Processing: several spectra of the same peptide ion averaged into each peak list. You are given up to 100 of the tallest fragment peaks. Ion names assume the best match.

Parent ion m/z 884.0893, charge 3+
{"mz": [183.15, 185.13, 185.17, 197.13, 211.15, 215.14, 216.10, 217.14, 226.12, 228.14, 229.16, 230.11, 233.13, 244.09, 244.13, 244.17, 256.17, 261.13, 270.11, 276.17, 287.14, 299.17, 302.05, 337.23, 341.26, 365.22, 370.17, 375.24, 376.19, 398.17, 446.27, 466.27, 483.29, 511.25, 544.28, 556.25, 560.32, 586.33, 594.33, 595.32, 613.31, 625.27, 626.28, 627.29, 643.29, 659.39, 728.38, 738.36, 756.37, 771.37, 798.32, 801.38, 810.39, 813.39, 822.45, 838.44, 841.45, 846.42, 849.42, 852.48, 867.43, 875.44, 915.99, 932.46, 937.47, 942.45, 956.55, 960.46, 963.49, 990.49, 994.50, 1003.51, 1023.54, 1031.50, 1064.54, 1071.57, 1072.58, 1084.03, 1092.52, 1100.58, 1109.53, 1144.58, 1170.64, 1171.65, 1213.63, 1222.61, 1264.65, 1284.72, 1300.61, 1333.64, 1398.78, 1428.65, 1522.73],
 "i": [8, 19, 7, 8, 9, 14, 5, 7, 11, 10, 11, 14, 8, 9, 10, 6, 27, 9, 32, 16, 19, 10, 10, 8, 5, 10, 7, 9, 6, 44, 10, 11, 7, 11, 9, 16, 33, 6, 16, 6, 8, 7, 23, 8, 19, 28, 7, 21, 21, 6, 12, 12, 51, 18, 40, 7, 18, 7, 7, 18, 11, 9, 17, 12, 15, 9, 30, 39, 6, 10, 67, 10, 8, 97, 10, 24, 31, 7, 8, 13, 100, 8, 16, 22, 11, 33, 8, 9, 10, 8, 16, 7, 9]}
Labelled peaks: y2 +TR at 276.17 | y3 +V at 375.24 | y4 +A at 446.27 | y5 +N at 560.32 | y6 +V at 659.39 | y7 +Y at 822.45 | y8 +D at 937.47 | y9 +G at 994.50 | y10 +D at 1109.53 | y11 +L at 1222.61 | y14 +GDQ at 1522.73 | y15(2+) +P at 810.39 | b5 at 556.25 | b6 +S at 643.29 | b7 +I at 756.37 | b8 +G at 813.39 | b9 +F at 960.46 | b10 +A at 1031.50 | b13 +PGD at 1300.61 | b14 +Q at 1428.65 | b15(2+) +L at 771.37 | y12-NH3 at 1333.64 | y15-H2O(2+) at 801.38 | b6-H2O at 625.27 | b7-H2O at 738.36 | b9-H2O at 942.45 | a7 at 728.38 | a9 at 932.46 | a10 at 1003.51 | int. DQ-CO at 216.10 | int. APG at 226.12 | int. DQ at 244.09 | int. PGD at 270.11 | int. PGDQ at 398.17 | int. PGDQL at 511.25 | int. PGDQLD at 626.28 | int. PGDQLD M+1 at 627.29
Suggested sequence: DGFVHSIGFAPGDQLDGDYVNAVTR [high]
Mods: none
Bond coverage: 18 of 24
Source protein: Enoyl-[acyl-carrier-protein] reductase [NADH] FabI (fabI, P0AEK4)
Protein positions: 86-110

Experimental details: The specimen is from Escherichia coli. Ion dissociation was performed by HCD.